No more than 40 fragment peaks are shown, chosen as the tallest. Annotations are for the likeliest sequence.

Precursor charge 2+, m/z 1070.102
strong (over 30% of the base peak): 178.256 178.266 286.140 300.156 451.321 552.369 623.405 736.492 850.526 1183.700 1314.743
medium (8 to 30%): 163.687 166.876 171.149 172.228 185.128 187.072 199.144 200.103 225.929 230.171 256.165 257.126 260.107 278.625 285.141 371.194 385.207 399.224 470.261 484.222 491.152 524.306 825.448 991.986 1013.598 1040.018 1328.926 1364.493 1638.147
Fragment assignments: y1 +K[TMTpro] at 451.321, y2 +T at 552.369, y3 +A at 623.405, y4 +L at 736.492, y5 +N at 850.526, y6 +Y at 1013.598, y8 +IG at 1183.700, y9 +M at 1314.743, b2 +VV at 199.144, b3 +G at 256.165, b4 +E at 385.207, b8 at 825.448, a2 at 171.149, internal LA at 185.128, internal GE at 187.072, internal AQ at 200.103, internal QQ at 257.126, internal QM at 260.107, internal VGE at 286.140, internal GEL at 300.156, internal GELA at 371.194, internal VGEL at 399.224
Sequence: VVGELAQQMIGYNLATK[TMTpro] [0.90]
Formula: C89[13C]7H160N22[15N]2O28S | Calculated mass: 2138.1730 Da | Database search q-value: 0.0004 | Protein match: Succinate--CoA ligase [GDP-forming] subunit beta, mitochondrial (Suclg2, Q9Z2I8) | Neutral mass: 2138.189 Da | Order taken from the database: L5-Q8, I10-G11

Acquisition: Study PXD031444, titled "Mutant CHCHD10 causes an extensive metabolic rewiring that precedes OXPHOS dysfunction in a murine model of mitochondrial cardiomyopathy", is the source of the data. Biological source: Mus musculus. The sample: material: heart. Digestion: trypsin. Mass spectrometer Orbitrap Fusion Lumos, fragmentation HCD.